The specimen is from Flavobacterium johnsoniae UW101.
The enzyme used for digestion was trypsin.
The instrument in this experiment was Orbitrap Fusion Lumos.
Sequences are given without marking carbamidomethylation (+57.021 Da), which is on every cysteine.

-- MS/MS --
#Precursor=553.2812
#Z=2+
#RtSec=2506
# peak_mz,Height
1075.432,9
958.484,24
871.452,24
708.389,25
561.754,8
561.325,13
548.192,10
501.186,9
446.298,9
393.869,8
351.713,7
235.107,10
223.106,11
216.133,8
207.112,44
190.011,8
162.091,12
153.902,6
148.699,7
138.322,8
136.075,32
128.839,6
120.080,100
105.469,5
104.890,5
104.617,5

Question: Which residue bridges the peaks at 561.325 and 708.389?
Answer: Gap 147.064: phenylalanine (F), residue mass 147.068.

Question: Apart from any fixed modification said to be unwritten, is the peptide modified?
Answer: No, none to report.

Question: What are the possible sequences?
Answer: FSYFDSVIK
Posterior probability: 99%

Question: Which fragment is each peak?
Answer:
ion	m/z
F immonium	120.080
Y immonium	136.075
a2+	207.112
b2+	235.107
y4+	446.298
y5+	561.325
y6+	708.389
y7+	871.452
y8+	958.484

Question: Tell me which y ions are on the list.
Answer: y4, y5, y6, y7 and y8.

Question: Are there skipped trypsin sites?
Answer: No missed cleavages.

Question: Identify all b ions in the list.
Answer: b2.

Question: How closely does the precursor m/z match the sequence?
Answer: A theoretical m/z of 553.2819 puts the error at -1.2 ppm.